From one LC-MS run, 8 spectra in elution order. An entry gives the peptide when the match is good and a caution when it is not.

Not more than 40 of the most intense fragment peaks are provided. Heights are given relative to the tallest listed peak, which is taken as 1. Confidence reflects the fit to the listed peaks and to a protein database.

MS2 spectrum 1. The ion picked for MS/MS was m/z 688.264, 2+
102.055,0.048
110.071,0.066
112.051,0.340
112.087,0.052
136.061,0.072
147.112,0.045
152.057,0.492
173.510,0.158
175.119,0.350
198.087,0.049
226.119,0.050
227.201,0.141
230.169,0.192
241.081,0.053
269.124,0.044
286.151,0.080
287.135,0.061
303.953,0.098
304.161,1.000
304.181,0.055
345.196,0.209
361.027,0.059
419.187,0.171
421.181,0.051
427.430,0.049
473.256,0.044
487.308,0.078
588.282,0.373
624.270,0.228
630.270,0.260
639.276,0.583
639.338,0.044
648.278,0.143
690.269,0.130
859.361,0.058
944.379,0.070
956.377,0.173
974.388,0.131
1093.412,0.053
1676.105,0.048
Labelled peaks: 175.119 = y1; 304.161 = y2; 419.187 = y3; 345.196 = b1; 473.256 = b2; 588.282 = b3; 286.151 = y2-H2O; 287.135 = y2-NH3; 690.269 = y6-H3PO4; 859.361 = b6-H3PO4; 974.388 = b7-H3PO4; 639.276 = prec-H3PO4++; 102.055 = imm. E; 112.087 = imm. R-NH3; 230.169 = cleaved tag
Call: (+229.16)-DQDSS(+79.97)DDER (prob. 65%); or (+229.16)-DQDS(+79.97)SDDER (prob. 35%)
Positional isomers that this scan does not fully resolve.
Protein: DDB1- and CUL4-associated factor 8 (DCAF8, Q5TAQ9) | Protein's organism: Homo sapiens

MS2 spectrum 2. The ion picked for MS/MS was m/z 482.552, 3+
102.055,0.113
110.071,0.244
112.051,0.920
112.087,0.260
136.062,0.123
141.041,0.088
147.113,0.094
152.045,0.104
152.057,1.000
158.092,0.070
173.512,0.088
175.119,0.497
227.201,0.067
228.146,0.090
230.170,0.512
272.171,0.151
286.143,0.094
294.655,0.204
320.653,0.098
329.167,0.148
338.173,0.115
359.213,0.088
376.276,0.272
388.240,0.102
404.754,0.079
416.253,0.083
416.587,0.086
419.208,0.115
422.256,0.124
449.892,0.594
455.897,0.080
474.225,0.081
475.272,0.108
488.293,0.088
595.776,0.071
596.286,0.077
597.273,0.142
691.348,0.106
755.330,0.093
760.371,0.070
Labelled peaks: 175.119 = y1; 294.655 = y4++; 388.240 = b2; 475.272 = b3; 691.348 = b5; 158.092 = y1-NH3; 474.225 = y3-NH3; 286.143 = y4-NH3++; 329.167 = y5-H3PO4++; 760.371 = b6-H3PO4; 449.892 = prec-H3PO4+++; 112.087 = imm. R-NH3; 230.170 = cleaved tag
Call: (+229.16)-GTSTDS(+79.97)PC(+57.02)RR (prob. 98%)
Monoisotopic mass: 1444.6333 Da | Cleavages seen: 5 of 9 | Protein: C-Jun-amino-terminal kinase-interacting protein 1 (MAPK8IP1, Q9UQF2) | Protein's organism: Homo sapiens

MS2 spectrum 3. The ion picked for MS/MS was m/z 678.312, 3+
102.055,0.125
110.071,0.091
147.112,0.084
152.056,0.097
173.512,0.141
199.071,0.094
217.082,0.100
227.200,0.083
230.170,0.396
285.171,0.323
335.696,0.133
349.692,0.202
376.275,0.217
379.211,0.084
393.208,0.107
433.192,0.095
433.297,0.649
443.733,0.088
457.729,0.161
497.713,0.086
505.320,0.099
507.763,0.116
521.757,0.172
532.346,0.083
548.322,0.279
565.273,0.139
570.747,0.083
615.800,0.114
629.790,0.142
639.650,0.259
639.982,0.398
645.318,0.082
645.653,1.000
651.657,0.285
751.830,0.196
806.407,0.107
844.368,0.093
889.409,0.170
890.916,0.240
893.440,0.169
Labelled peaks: 376.275 = y1; 433.297 = y2; 548.322 = y3; 806.407 = y5; 893.440 = y6; 570.747 = b8++; 285.171 = b4-H3PO4++; 349.692 = b5-H3PO4++; 393.208 = b6-H3PO4++; 433.192 = b6-H2O++; 457.729 = b7-H3PO4++; 497.713 = b7-H2O++; 521.757 = b8-H3PO4++; 565.273 = b9-H3PO4++; 629.790 = b10-H3PO4++; 751.830 = b12-H3PO4++; 645.653 = prec-H3PO4+++; 199.071 = ES-H2O internal; 217.082 = ES internal; 102.055 = imm. E; 230.170 = cleaved tag
Call: (+229.16)-GRGS(+79.97)ESEQSEEDGK(+229.16) (prob. 98%)
Monoisotopic mass: 2031.9152 Da | Cleavages seen: 5 of 13 | Protein: AP-3 complex subunit beta-2 (AP3B2, Q13367) | Protein's organism: Homo sapiens

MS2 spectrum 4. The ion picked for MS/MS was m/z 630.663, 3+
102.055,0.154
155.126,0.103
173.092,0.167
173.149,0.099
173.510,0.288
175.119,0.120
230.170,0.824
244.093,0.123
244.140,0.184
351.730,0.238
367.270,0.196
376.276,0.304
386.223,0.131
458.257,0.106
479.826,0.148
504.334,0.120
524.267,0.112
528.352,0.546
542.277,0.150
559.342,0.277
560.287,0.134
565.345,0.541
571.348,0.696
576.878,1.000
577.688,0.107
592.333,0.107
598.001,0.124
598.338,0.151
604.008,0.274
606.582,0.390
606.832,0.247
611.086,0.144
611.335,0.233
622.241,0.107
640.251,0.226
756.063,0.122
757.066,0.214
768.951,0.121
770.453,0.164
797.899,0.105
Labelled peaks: 376.276 = y1; 504.334 = y2; 479.826 = y4++; 528.352 = y5++; 576.878 = y6++; 386.223 = b2-H3PO4; 640.251 = b4-H3PO4; 598.001 = prec-H3PO4+++; 230.170 = cleaved tag; 598.338 = prec-H3PO4+++ M+1
Call: (+229.16)-SS(+79.97)SS(+79.97)PPPK(+229.16)QK(+229.16) (prob. 40%); or (+229.16)-S(+79.97)SSS(+79.97)PPPK(+229.16)QK(+229.16) (prob. 40%); or (+229.16)-SSS(+79.97)S(+79.97)PPPK(+229.16)QK(+229.16) (prob. 5%)
Positional isomers that this scan does not fully resolve.
Protein: Serine/arginine repetitive matrix protein 2 (SRRM2, Q9UQ35) | Protein's organism: Homo sapiens

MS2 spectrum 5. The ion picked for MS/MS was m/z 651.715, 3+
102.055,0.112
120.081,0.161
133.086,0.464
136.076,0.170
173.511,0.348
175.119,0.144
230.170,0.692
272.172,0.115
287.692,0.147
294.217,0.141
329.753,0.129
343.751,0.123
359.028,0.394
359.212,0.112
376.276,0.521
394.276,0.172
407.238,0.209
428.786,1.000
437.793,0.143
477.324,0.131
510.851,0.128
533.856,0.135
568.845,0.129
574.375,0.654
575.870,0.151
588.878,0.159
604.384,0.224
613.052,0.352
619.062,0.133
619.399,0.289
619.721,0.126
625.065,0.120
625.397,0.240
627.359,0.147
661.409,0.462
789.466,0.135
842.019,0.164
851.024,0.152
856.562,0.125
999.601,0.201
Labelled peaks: 376.276 = y1; 477.324 = y2; 574.375 = y3; 287.692 = y3++; 661.409 = y4; 789.466 = y5; 999.601 = y7; 294.217 = b1++; 343.751 = b2++; 394.276 = b3++; 856.562 = b4-H3PO4; 428.786 = b4-H3PO4++; 533.856 = b6-H3PO4++; 619.062 = prec-H3PO4+++; 230.170 = cleaved tag; 619.399 = prec-H3PO4+++ M+1
Call: (+229.16)-K(+229.16)VTS(+79.97)PLQSPTK(+229.16) (prob. 98%)
Monoisotopic mass: 1952.1316 Da | Cleavages seen: 9 of 10 | Protein: Pleckstrin homology domain-containing family A member 7 (PLEKHA7, Q6IQ23) | Protein's organism: Homo sapiens

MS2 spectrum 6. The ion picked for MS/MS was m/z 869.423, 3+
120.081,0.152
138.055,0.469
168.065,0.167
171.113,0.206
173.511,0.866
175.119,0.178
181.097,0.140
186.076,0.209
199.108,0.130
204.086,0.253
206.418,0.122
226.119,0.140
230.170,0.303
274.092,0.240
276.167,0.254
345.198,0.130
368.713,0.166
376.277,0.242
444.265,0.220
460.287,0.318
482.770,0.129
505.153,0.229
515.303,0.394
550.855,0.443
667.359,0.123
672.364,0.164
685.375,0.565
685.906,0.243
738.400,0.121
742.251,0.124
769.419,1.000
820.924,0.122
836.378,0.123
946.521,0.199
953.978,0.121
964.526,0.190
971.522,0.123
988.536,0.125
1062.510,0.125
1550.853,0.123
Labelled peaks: 175.119 = y1; 276.167 = y2; 460.287 = y4; 672.364 = y6; 769.419 = y7; 971.522 = y9; 345.198 = b1; 444.265 = b2; 515.303 = b3; 685.375 = b5-H3PO4; 1062.510 = b8-H2O; 230.170 = cleaved tag
Call: (+229.16)-DVATS(+79.97)PISPTENNTTPPDALTR (prob. 70%); or (+229.16)-DVAT(+79.97)SPISPTENNTTPPDALTR (prob. 10%); or (+229.16)-DVATSPIS(+79.97)PTENNTTPPDALTR (prob. 5%)
Positional isomers that this scan does not fully resolve.
Protein: Serine/threonine-protein kinase PAK 1 (PAK1, Q13153) | Protein's organism: Homo sapiens

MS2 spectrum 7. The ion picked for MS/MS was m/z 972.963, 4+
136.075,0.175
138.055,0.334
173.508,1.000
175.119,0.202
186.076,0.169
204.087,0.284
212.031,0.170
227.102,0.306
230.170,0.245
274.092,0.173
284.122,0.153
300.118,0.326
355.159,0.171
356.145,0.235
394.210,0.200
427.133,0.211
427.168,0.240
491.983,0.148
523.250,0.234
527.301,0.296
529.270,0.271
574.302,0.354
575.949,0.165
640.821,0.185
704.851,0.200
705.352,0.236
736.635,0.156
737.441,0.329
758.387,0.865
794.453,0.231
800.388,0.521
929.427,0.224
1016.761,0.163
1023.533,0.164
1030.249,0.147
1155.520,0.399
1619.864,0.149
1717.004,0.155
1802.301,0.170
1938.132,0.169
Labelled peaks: 175.119 = y1; 529.270 = y4; 800.388 = y7; 929.427 = y8; 1155.520 = y10; 574.302 = b3; 758.387 = b5; 1023.533 = b8; 300.118 = PSD internal; 355.159 = PQE internal; 356.145 = PEE internal; 394.210 = PPAQ internal; 523.250 = PPAQE internal; 136.075 = imm. Y; 230.170 = cleaved tag
Call: (+229.16)-ESQPSPPAQEAGYSTLAQSYPSDLPEEPSSPQER (prob. 60%)

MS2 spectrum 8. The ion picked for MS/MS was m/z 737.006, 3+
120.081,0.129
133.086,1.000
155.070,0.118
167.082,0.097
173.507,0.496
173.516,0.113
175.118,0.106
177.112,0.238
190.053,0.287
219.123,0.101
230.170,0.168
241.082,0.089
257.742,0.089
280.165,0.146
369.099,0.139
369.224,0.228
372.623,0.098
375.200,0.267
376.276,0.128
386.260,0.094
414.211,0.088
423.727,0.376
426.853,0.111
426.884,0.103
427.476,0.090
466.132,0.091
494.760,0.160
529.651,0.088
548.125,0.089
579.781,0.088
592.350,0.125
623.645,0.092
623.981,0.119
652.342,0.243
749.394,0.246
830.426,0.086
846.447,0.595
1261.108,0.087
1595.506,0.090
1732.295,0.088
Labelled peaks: 175.118 = y1; 369.224 = y3; 652.342 = y6; 749.394 = y7; 375.200 = y7++; 846.447 = y8; 423.727 = y8++; 190.053 = b1; 241.082 = b2-CH4SO
Call: (+42.01)-M(+15.99)DPLS(+79.97)PPLC(+57.02)TLPPGPEPPR (prob. 80%); or (+42.01)-M(+15.99)DPLSPPLC(+57.02)T(+79.97)LPPGPEPPR (prob. 5%)
Positional isomers that this scan does not fully resolve.
Protein: Protein PAXX (PAXX, Q9BUH6) | Protein's organism: Homo sapiens

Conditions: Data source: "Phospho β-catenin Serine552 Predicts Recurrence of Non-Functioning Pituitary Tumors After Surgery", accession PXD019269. The material is from Homo sapiens. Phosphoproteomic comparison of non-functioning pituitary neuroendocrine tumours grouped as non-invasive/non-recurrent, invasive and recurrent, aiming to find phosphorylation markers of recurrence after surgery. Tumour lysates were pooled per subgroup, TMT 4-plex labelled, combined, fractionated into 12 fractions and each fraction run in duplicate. Conditions of this sample: material: pituitary tumour tissue; clinical group: non-functioning pituitary tumour; extract: TiO2 phosphopeptide enrichment; tmt channels: non-invasive/non-recurrent (126), invasive (127, 129), recurrent (130); fraction: bRPLC fraction 2. Proteolysis was carried out with trypsin. Peptides were fragmented with HCD and the spectra were recorded on LTQ Orbitrap.